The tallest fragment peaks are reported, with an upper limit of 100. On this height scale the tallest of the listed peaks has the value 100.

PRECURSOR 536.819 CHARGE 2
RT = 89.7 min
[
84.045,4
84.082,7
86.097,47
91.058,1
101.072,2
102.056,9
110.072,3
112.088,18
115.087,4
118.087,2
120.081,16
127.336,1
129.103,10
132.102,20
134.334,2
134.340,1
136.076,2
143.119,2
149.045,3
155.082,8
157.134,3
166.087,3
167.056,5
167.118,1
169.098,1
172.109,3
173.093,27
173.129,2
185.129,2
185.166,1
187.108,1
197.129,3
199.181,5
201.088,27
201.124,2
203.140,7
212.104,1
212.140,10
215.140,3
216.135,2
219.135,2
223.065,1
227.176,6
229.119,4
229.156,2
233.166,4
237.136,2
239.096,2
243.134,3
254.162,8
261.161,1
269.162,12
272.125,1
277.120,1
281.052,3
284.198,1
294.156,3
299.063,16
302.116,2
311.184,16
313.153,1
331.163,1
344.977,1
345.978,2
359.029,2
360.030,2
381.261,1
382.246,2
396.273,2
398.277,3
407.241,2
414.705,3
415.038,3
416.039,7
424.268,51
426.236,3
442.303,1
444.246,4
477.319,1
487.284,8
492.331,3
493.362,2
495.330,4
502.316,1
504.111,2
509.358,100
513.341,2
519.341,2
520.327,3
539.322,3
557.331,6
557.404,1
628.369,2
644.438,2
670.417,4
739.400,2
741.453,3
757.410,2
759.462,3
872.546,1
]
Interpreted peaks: 132.10 is y1 +L, 203.14 is y2 +A, 557.40 is y5 +KIL, 644.44 is y6 +S, 759.46 is y7 +D, 872.55 is y8 +L, 201.09 is b2 +AE, 757.41 is b7, 185.13 is y2-H2O, 741.45 is y7-H2O, 739.40 is b7-H2O, 173.09 is a2, 313.15 is internal DSK-H2O, 331.16 is internal DSK, 442.30 is internal SKIL, 444.25 is internal LDSK, 84.05 is E-H2O immonium, 84.08 is K-NH3 immonium, 86.10 is L/I immonium, 102.06 is E immonium
Best hit: AELDSKILAL, firm
Modified residues: none
Chemical formula: C48H85N11O16
Theoretical neutral mass: 1071.6176 Da
Backbone bonds with an ion: 7 of 9
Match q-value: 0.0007
From protein: Zinc finger transcription factor Trps1 (TRPS1, Q9UHF7)
Protein positions: 258-267
Neutral mass: 1071.623 Da

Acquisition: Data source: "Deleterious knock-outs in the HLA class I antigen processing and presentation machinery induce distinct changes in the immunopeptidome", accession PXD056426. The biological material was derived from Homo sapiens. The study examines how knocking out single genes of the HLA class I antigen processing and presentation machinery (B2M, TAP1, TAP2, TAPBP, IRF2, PDIA3, ERAP1, GANAB, SPPL3, CANX, CALR) in isogenic HAP1 cells changes the presented immunopeptidome compared with wild type cells. Three biological replicates per clone were immunoprecipitated for HLA-I peptides and measured by DDA and DIA, alongside shotgun proteomics. The sample: strain: HAP1; material: cultured cells; extract: HLA class I immunopeptides (W6/32 immunoprecipitation). Enzyme field: none; sample not digested. Acquisition details: instrument Q Exactive HF, fragmentation HCD.